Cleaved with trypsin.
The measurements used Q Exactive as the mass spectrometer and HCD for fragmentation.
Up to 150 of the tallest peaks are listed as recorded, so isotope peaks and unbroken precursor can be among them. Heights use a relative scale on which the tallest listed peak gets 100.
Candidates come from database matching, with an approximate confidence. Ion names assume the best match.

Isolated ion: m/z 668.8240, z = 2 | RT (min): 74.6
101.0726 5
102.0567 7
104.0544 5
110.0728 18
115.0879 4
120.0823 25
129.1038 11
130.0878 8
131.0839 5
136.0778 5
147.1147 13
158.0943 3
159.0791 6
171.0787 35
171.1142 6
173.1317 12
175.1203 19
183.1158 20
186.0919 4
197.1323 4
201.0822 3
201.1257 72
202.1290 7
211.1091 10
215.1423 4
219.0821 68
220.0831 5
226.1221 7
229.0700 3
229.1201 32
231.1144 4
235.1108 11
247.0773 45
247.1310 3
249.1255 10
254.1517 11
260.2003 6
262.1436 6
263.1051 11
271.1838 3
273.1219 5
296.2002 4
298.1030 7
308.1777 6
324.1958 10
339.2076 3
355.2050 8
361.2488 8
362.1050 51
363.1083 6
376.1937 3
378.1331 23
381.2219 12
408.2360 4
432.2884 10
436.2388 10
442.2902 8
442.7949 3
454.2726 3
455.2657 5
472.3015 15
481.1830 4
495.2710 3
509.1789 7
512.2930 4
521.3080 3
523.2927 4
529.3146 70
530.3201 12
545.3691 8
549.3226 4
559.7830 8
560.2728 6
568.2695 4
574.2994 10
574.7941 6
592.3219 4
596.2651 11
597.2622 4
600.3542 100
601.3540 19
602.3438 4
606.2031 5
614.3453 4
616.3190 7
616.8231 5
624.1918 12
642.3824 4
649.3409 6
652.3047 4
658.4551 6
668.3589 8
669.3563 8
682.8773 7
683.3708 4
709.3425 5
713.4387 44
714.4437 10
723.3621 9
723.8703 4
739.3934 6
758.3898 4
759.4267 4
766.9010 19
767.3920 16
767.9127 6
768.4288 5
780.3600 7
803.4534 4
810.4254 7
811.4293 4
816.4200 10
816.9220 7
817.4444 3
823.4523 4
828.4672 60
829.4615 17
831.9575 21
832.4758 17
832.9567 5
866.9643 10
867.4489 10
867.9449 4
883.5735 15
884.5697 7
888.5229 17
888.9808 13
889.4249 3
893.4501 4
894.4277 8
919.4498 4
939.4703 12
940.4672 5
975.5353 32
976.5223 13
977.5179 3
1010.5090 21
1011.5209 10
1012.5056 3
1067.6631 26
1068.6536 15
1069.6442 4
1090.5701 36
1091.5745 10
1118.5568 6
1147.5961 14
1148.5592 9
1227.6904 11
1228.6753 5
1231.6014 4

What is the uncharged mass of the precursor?
1335.633 Da. Working: subtract the proton mass 1.00728 from the m/z, then multiply by 2.

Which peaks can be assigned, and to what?
y1	175.1203
y5	529.3146
y6	600.3542
y7	713.4387
y8	828.4672
y9	975.5353
y10	1090.5701
b2	247.0773
b3	362.1050
b4	509.1789
y1-NH3	158.0943
y4-NH3	455.2657
y5-NH3	512.2930
a2	219.0821
a4	481.1830
int(AGP)	226.1221
int(IAGP)	339.2076
int(FDI)	376.1937
int(DFD)	378.1331
M immonium	104.0544
F immonium	120.0823
a2 M+1	220.0831
b3 M+1	363.1083
y5 M+1	530.3201
y6 M+1	601.3540
y7 M+1	714.4437
y10 M+1	1091.5745

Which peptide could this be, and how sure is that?
DMDFDIAGPSIR
Estimated probability: 99%
Could also be: none found

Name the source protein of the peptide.
Non-selective voltage-gated ion channel VDAC1 (VDAC1, P21796), residues 128 to 139.